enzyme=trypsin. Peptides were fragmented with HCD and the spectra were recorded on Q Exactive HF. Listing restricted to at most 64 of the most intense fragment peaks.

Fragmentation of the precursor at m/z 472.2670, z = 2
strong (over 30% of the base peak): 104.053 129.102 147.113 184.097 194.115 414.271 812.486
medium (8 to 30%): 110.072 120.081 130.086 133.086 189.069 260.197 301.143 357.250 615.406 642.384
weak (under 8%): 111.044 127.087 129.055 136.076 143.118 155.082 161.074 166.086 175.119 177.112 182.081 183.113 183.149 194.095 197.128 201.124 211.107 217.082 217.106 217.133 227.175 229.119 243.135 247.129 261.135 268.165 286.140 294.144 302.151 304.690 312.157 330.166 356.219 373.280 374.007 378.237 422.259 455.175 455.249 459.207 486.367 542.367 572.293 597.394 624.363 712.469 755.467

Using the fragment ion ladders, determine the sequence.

The precursor ion at m/z 472.2670 carries charge 2+, so its neutral mass is 942.519 Da.

Reading from the C-terminal end, the y series starts at water plus a proton (19.018):
y1 147.113: +128.095 = K
y2 260.197: +113.084 = L/I
y3 357.250: +97.053 = P
y4 414.271: +57.021 = G
y ion 642.384: +228.113 = possibly D + L/I, or E + V, or M + P
y ion 755.467: +113.083 = L/I
y ion 812.486: +57.019 = G
From the last y ion to the intact peptide (MH+): 131.04 = M

From a start of one proton (1.007), the b ions read from the N-terminal end:
b2 189.069: +188.062 = possibly G + M, or S + T
b3 302.151: +113.082 = L/I

That gives MGL(228.113 Da)GPLK; these steps do not settle the rest. Leu and Ile weigh the same, so both are written L.

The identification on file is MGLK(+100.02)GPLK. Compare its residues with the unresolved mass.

228.113 Da is K(+100.02), whose residues add up to 228.111.
Total: 942.521 Da calculated, 942.519 Da from the precursor.

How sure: very strong, 99%
Peak annotations:
- 104.053: imm. M
- 129.102: y1-H2O
- 130.086: y1-NH3
- 147.113: y1
- 161.074: a2
- 189.069: b2
- 260.197: y2
- 268.165: int(GPL)
- 294.144: b5^2+
- 302.151: b3
- 357.250: y3
- 378.237: y6^2+
- 414.271: y4
- 642.384: y5
- 755.467: y6
- 812.486: y7